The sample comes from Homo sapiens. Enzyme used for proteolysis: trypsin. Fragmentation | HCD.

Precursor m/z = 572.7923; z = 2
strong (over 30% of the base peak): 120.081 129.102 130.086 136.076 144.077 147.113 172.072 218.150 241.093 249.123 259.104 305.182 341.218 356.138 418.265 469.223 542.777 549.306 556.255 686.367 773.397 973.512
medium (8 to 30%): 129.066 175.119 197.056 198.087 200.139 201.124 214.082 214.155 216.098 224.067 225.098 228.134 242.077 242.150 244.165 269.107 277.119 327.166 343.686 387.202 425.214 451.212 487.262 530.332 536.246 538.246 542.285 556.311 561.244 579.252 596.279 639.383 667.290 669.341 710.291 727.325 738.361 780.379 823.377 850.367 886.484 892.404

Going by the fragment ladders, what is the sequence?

The 2+ precursor at m/z 572.7923 corresponds to a neutral mass of 1143.570 Da.

y series | from C-terminus | start H2O + H+ (19.018):
y1 147.113: +128.095 = K
y2 218.150: +71.037 = A
y3 305.182: +87.032 = S
y4 418.265: +113.083 = L/I
y5 549.306: +131.041 = M
y6 686.367: +137.061 = H
y7 773.397: +87.030 = S
y8 886.484: +113.087 = L/I
y9 973.512: +87.028 = S
Subtract the last y ion from the whole peptide (MH+): 171.07 = a gap that may be G + N (this step gives no order)

b-ion series, N-terminus onward, starting at 1.007 (a proton):
b? 172.072: +171.065 = a gap that may be G + N (this step gives no order)
b? 259.104: +87.032 = S
b? 596.279: +337.175 = an unread stretch
b? 727.325: +131.046 = M

Putting the steps together: [171.065 Da]SLSHMLSAK. This is not a full sequence. Mass does not tell L from I, so L stands for either.

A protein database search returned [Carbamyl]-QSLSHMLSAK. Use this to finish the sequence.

[Carbamyl]-Q weighs 171.064, for the gap of 171.065.
Whole peptide: calculated 1143.571 Da, measured 1143.570.

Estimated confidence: 0.99
Annotation: y7 773.40; y1-H2O 129.10; y1 147.11; b1 172.07; b2-H2O 241.09; y5 549.31; y1-NH3 130.09; y9 973.51; y3 305.18; y6 686.37; b2 259.10; a1 144.08; y4 418.27; int. SHM 356.14; y2 218.15; int. LSHM 469.22; b2-NH3 242.08; b5-NH3 579.25; int. SH 225.10; y7 2+ 387.20; y6 2+ 343.69; y6-NH3 669.34; y8 886.48; y2-H2O 200.14; b6-NH3 710.29; b7-NH3 823.38; y2-NH3 201.12; int. HM 269.11; int. SLSH 425.21; b6 727.33; y9 2+ 487.26; b5 596.28